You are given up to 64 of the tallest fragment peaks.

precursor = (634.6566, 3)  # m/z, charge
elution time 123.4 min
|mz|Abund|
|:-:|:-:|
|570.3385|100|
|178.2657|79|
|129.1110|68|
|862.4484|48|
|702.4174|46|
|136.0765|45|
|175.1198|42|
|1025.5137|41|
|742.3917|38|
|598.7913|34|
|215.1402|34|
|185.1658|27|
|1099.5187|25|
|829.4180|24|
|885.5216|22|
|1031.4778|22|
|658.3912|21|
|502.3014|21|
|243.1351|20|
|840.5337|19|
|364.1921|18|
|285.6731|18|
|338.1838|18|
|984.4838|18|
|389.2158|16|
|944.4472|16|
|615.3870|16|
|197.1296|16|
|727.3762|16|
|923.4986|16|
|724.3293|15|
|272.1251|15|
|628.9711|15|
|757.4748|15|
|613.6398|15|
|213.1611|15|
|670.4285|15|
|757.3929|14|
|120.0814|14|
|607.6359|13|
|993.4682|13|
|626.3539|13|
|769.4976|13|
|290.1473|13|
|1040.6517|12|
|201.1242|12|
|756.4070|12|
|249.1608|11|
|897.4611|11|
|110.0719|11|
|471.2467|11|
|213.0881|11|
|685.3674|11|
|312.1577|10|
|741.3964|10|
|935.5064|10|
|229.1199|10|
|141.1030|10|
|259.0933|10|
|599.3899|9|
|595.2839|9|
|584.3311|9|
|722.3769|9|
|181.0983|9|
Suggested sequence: IVEELSSLSDSGDPNLAR (firm)
Chemical formula: C79H132N22O32
Calculated mass: 1900.9378 Da
Precursor mass error: +5.3 ppm
Intensity explained: 25%
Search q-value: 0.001
Organism: Rhizobium etli
Interpreted peaks:
m/z 570.3385: y5
m/z 175.1198: y1
m/z 742.3917: y7
m/z 185.1658: a2
m/z 829.4180: y8
m/z 1031.4778: y10
m/z 285.6731: y5 2+
m/z 944.4472: y9
m/z 213.1611: b2
m/z 471.2467: b4
m/z 685.3674: y6
m/z 584.3311: b5

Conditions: The sample under study is from Rhizobium etli CFN 42. Cells lysed in urea/CHAPS, reduced, alkylated with IAA, ethanol-precipitated, lysines chemically acetylated, trypsin-digested, SDC removed; nano-LC-MS/MS on Orbitrap, MaxQuant label-free identification. The sample: strain: CFN42; material: bacteroids from root nodules; setting: symbiosis with Phaseolus vulgaris; time: 18 days post-inoculation. Digestion: trypsin. The measurements used LTQ as the mass spectrometer and HCD for fragmentation.